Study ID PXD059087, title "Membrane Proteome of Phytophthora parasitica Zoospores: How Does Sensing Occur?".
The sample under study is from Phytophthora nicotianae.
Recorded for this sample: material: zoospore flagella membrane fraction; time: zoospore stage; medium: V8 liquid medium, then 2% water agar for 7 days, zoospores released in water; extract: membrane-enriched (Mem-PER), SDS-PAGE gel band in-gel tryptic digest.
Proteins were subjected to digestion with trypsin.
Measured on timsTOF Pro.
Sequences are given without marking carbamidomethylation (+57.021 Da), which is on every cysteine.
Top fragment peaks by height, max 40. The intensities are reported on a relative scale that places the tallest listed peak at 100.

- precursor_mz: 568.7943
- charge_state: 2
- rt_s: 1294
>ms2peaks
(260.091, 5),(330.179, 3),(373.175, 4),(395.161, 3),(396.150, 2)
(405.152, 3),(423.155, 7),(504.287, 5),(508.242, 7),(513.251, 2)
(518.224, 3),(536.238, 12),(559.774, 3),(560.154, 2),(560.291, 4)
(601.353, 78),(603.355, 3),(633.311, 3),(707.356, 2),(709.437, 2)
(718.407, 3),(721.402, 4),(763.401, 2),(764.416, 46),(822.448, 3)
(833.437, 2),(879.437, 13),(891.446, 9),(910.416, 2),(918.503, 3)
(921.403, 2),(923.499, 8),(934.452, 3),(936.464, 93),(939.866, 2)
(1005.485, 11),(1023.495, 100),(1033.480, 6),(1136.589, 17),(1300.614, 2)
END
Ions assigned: y5 = 601.353, y6 +Y = 764.416, y7 +D = 879.437, y8 +G = 936.464, y9 +S = 1023.495, b4 = 373.175, b5 +Y = 536.238, y9-H2O = 1005.485, b5-H2O = 518.224, a5 = 508.242, precursor = 1136.589, internal SGD = 260.091, internal SGDY = 423.155
Leading candidate: ISGDYPVVMR 99%
Formula: C50H81N13O15S; Explained intensity: 81%; Backbone bonds with an ion: 5 of 9; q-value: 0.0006; Peptide ends: one end was not made by the enzyme